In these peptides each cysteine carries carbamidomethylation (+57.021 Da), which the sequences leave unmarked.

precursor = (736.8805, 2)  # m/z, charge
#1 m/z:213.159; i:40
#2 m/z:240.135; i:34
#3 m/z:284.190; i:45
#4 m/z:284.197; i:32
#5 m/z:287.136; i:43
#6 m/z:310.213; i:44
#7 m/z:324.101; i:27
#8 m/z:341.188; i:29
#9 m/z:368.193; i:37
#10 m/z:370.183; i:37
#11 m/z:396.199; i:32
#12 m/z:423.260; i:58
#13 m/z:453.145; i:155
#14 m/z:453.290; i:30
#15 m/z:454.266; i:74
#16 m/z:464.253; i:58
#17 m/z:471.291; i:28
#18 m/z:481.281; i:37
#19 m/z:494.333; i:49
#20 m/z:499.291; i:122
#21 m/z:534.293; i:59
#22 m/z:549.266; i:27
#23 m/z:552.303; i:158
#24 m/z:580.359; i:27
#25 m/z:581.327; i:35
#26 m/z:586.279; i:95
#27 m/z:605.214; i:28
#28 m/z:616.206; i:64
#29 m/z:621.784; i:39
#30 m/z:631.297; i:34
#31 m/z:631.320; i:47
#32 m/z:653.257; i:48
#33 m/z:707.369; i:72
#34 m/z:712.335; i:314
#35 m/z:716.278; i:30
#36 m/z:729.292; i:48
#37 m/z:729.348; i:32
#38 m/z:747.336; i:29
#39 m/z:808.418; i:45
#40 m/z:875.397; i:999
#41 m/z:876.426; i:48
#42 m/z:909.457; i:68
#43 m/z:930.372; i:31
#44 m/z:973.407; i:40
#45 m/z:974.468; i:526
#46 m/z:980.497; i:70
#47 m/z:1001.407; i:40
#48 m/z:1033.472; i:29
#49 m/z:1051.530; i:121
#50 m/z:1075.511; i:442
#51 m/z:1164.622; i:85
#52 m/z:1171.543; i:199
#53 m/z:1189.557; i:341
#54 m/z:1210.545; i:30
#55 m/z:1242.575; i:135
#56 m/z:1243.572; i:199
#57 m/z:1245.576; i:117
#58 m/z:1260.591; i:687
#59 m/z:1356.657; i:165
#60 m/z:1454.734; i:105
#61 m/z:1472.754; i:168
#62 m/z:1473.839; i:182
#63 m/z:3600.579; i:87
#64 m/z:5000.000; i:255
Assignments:
- b2, 213.159
- b3, 284.197
- ANT internal, 287.136
- YC internal, 324.101
- y3, 423.260
- YCE internal, 453.145
- a5, 471.291
- b5-H2O, 481.281
- b5, 499.291
- y4-H2O, 534.293
- y4, 552.303
- b6-NH3, 581.327
- y9-H2O^2+, 586.279
- YCEY internal, 616.206
- y5, 712.335
- y6, 875.397
- y7, 974.468
- b9-NH3, 1033.472
- y8, 1075.511
- y9-H2O, 1171.543
- y9, 1189.557
- y10-H2O, 1242.575
- y10-NH3, 1243.572
- y10, 1260.591
- y11-NH3, 1356.657
- precursor, 1472.754
Sequence: VLANTVYCEYIK
Confidence: 0.99
Formula: C67H105N15O20S; Theoretical neutral mass: 1471.7381 Da; Explained intensity: 70%; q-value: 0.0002; Measured neutral mass: 1471.746 Da

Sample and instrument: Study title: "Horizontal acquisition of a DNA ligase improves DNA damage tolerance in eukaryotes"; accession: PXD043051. The biological material was derived from Adineta vaga. The sample: material: whole animal soluble protein extract. Digestion enzyme: trypsin. Which instrument? timsTOF Pro.